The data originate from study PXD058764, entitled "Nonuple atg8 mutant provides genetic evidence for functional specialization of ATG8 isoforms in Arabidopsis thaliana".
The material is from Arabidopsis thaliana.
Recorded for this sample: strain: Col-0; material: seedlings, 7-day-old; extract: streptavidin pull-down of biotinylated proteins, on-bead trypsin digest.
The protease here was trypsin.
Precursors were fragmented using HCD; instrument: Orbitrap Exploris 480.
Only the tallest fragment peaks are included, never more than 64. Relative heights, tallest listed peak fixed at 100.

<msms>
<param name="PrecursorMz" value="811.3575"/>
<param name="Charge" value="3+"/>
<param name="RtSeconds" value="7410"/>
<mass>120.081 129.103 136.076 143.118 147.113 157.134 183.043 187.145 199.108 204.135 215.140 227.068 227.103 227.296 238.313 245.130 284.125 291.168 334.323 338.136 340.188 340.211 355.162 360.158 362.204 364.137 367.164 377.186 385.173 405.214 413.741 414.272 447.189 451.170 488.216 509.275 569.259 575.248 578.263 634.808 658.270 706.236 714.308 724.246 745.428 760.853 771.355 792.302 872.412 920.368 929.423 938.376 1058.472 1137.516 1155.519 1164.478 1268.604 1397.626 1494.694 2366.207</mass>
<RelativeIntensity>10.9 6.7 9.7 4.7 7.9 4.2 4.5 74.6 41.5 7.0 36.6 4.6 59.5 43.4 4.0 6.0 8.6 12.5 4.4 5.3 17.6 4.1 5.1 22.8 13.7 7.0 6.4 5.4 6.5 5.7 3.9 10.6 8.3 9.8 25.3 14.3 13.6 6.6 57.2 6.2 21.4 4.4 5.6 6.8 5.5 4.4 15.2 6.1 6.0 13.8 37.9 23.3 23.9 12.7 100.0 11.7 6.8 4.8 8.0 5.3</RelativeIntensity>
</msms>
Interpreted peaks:
147.113 y1 +K
204.135 y2 +G
291.168 y3 +S
362.204 y4 +A
509.275 y5 +F
658.270 y6 +C(mmts)
771.355 y7 +L
872.412 y8 +T
929.423 y9 +G
1058.472 y10 +E
1155.519 y11 +P
578.263 y11++
1268.604 y12 +L
634.808 y12++
1494.694 y14 +PE
215.140 b2 +TL
364.137 b3 +C(mmts)
451.170 b4 +S
938.376 b8
1164.478 b10 +PE
129.103 y1-H2O
1137.516 y11-H2O
569.259 y11-H2O++
792.302 b7-H2O
920.368 b8-H2O
187.145 a2
199.108 PE-CO internal
227.103 PE internal
245.130 PF internal
284.125 PEG internal
340.188 PEL internal
355.162 QPE internal
360.158 PFD internal
385.173 PEGT internal
447.189 SPFD internal
488.216 PFDQ internal
714.308 PFDQPE internal
120.081 immonium F
First choice: TLC(mmts)SPFDQPELPEGTLC(mmts)FASGK [0.99]
Modified residues: methylthio (MMTS) blocking on C3 and methylthio (MMTS) blocking on C17 | Elemental formula: C105H162N24O34S4 | Mass error: -2.5 ppm | Bond coverage: 16 of 21 | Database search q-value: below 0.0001 | Measured neutral mass: 2431.051 Da | Order taken from the database: T1-L2, P5-Q8, P9-E10